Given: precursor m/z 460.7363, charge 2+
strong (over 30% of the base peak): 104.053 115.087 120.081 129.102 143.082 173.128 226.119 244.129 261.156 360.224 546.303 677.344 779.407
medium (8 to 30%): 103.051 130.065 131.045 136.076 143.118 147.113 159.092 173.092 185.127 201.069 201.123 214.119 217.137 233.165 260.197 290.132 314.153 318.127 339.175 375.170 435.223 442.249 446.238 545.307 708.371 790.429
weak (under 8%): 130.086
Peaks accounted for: 147.113: y1, 261.156: y2, 360.224: y3, 546.303: y4, 677.344: y5, 339.175: y5^2+, 790.429: y6, 131.045: b1, 244.129: b2, 375.170: b3, 129.102: y1-H2O, 130.086: y1-NH3, 226.119: b2-H2O, 103.051: a1, 214.119: int VN, 290.132: int MW-CO, 318.127: int MW, 104.053: immonium M, 159.092: immonium W
Call: (+43.01)-SLMWVNK, almost certain
Mods: carbamylation on the N-terminus | Elemental formula: C41H65N11O11S | Theoretical neutral mass: 919.4586 Da | Precursor error: -0.6 ppm | Explained intensity: 56% | Bond coverage: 6 of 6 | From protein: CB1 cannabinoid receptor-interacting protein 1 (CNRIP1, Q96F85) | Species: Homo sapiens | Neutral mass: 919.458 Da | Order taken from the database: none

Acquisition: Source species: Homo sapiens. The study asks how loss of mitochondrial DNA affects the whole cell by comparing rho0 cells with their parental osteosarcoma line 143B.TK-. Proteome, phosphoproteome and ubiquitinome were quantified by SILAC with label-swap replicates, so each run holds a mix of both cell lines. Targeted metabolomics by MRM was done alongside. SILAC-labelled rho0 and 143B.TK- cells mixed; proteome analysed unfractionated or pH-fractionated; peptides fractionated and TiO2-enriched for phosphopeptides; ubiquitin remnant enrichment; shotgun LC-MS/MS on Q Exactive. Sample details: material: cells; strain: 143B.TK- and its rho0 derivative (mixed); method: SILAC labelling, Q Exactive; silac mix: rho0 cells versus parental 143B.TK- cells. Peptides were generated by digestion with trypsin. The spectra were recorded with HCD fragmentation.